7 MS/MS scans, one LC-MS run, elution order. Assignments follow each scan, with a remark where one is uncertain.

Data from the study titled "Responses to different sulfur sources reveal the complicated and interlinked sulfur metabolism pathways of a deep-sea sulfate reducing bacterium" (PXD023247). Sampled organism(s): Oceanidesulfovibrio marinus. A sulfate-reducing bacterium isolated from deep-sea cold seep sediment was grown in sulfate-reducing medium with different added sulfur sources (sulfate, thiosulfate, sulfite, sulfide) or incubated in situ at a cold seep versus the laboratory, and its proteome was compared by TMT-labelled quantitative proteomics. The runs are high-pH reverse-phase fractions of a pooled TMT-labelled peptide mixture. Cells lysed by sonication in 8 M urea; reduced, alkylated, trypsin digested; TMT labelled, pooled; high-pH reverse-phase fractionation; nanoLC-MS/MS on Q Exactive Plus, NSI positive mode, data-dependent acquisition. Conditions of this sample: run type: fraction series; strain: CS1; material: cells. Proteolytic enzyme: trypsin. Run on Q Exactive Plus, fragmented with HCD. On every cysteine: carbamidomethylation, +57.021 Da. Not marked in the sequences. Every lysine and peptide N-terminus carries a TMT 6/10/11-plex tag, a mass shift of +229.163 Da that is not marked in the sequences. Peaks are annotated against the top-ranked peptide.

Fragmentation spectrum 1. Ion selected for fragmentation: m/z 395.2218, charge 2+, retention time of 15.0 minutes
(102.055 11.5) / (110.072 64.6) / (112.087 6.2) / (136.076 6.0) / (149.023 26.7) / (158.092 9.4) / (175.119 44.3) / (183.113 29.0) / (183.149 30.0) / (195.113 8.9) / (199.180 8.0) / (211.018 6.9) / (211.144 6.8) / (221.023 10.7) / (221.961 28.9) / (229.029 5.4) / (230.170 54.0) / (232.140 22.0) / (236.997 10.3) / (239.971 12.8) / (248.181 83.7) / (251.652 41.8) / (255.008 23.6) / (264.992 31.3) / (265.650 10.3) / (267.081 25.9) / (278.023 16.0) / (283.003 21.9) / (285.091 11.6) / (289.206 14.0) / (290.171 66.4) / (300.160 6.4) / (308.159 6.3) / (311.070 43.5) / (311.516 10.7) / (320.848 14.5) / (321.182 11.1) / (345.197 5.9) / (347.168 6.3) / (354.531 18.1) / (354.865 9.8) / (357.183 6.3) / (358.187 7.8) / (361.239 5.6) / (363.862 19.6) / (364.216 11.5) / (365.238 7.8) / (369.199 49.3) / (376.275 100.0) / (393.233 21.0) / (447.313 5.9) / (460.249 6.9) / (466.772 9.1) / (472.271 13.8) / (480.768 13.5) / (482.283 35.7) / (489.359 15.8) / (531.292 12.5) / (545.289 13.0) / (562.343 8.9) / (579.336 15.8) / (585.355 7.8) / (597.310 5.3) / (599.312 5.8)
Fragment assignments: no ion series assigned
Leading candidate: none found

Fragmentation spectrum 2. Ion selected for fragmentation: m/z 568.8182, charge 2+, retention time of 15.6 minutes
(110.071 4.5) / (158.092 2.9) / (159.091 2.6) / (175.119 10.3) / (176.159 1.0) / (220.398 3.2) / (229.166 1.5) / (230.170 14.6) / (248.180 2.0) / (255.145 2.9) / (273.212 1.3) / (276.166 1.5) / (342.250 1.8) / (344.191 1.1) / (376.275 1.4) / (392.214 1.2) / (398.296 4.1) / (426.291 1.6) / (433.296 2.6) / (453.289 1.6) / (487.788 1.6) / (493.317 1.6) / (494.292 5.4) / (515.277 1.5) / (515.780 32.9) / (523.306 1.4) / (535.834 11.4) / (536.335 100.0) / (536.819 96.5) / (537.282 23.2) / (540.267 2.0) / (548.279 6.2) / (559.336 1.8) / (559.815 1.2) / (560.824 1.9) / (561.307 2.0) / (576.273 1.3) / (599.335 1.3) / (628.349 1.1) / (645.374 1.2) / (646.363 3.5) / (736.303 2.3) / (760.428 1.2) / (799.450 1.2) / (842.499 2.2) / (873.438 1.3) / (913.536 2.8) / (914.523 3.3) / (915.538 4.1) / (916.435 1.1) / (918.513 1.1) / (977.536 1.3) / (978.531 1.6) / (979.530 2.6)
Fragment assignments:
y1-NH3 158.092
y1 175.119
cleaved tag 230.170
y3-NH3 344.191
precursor-CH4SO²⁺ 536.819
precursor-H2O²⁺ 559.815
b4-CH4SO 599.335
y7 760.428
b6-CH4SO 799.450
Leading candidate: M[Oxidation]QSALSVR (45%)

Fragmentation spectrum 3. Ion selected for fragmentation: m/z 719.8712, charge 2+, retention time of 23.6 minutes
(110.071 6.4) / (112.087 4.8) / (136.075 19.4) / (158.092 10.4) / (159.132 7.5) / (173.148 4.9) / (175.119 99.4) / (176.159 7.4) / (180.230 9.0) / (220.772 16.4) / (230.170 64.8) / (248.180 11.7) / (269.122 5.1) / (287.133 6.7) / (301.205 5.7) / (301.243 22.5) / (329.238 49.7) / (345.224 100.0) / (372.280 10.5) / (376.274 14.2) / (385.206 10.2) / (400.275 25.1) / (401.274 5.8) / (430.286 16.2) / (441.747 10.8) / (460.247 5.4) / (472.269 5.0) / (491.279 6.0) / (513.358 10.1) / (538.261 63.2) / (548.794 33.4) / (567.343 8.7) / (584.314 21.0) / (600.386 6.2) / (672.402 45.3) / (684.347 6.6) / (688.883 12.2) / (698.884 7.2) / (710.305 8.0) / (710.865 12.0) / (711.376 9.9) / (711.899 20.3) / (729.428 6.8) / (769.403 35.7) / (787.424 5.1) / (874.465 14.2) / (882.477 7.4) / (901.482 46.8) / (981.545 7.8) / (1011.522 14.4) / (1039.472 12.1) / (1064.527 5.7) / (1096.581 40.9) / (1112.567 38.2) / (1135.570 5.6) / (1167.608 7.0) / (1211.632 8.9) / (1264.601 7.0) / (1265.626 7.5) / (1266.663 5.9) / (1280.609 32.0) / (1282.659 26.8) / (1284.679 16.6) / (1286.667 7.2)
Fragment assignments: no ion series assigned
Leading candidate: unknown

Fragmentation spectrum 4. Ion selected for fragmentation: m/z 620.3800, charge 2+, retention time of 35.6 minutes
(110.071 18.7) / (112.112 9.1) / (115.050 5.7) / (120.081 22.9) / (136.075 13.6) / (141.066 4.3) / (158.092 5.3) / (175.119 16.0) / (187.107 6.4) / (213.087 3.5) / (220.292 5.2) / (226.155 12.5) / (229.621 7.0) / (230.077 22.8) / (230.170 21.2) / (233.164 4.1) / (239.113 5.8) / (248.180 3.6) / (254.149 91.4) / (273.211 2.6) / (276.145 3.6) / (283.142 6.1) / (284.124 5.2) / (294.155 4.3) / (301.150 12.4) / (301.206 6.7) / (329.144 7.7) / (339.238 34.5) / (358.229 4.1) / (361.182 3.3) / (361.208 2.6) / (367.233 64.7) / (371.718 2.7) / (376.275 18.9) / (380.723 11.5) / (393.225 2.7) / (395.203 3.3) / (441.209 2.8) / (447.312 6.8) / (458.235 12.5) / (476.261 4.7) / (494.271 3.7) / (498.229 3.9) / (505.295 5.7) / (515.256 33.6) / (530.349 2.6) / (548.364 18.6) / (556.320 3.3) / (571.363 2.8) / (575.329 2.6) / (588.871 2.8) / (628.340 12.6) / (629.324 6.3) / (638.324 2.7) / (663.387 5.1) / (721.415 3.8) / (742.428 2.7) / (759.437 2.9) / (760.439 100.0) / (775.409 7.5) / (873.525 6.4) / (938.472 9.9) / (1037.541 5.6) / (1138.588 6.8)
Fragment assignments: no ion series assigned
Leading candidate: not identified

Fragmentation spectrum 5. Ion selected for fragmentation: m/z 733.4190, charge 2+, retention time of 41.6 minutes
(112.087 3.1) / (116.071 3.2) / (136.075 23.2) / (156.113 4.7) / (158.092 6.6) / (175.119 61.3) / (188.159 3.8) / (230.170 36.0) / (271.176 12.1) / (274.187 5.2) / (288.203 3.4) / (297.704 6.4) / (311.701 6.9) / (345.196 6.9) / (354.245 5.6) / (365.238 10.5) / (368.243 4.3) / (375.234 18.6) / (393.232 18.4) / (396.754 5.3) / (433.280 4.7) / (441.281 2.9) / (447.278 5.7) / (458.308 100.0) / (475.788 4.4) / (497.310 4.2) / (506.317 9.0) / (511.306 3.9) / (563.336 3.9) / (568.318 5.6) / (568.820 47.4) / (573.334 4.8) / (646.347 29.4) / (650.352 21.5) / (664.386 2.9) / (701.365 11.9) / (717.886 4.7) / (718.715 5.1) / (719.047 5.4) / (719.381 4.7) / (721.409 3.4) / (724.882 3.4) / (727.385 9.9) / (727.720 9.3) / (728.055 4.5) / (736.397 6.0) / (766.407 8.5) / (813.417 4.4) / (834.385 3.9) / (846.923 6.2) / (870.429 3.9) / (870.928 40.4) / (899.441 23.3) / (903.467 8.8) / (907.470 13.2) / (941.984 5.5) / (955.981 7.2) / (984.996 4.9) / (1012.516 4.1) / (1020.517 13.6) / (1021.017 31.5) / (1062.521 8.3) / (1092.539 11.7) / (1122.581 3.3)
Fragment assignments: no ion series assigned
Leading candidate: no confident match

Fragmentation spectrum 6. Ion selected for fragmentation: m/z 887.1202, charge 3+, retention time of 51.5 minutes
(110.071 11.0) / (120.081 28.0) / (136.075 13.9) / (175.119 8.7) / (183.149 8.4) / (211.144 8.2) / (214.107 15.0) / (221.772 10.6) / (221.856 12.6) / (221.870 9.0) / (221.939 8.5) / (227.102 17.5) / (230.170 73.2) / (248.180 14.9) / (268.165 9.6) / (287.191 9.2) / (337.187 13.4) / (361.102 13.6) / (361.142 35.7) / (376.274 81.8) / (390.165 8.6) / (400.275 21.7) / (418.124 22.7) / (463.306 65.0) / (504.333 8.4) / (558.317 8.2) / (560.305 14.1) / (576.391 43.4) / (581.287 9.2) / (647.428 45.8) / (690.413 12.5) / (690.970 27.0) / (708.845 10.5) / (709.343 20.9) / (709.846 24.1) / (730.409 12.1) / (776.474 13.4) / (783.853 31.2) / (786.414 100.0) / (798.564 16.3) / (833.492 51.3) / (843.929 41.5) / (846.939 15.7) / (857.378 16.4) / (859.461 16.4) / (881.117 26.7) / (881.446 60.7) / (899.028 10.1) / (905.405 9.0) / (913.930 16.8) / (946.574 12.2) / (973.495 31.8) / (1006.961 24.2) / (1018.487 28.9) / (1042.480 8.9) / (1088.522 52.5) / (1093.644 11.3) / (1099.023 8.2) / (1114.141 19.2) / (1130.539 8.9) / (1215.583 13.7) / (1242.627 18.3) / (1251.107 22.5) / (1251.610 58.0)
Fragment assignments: no ion series assigned
Leading candidate: none found

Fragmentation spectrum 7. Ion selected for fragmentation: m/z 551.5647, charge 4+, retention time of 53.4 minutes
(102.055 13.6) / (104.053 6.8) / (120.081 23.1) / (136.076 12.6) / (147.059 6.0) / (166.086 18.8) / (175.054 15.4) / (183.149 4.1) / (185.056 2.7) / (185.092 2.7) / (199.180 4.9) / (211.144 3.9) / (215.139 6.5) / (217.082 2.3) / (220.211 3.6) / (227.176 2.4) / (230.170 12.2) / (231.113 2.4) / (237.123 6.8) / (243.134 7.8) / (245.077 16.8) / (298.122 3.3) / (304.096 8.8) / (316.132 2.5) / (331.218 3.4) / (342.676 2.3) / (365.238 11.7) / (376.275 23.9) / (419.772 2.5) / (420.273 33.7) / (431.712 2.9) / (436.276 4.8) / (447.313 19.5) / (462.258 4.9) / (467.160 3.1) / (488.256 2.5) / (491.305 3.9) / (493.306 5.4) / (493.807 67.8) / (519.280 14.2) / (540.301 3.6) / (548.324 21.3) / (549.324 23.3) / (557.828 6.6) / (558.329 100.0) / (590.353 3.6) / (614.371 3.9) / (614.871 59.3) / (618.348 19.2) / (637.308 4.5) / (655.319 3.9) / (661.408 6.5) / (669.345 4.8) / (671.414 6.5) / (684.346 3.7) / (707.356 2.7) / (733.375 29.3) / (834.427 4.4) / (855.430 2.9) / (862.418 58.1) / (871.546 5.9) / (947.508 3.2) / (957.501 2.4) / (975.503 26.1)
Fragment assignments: no ion series assigned
Leading candidate: unidentified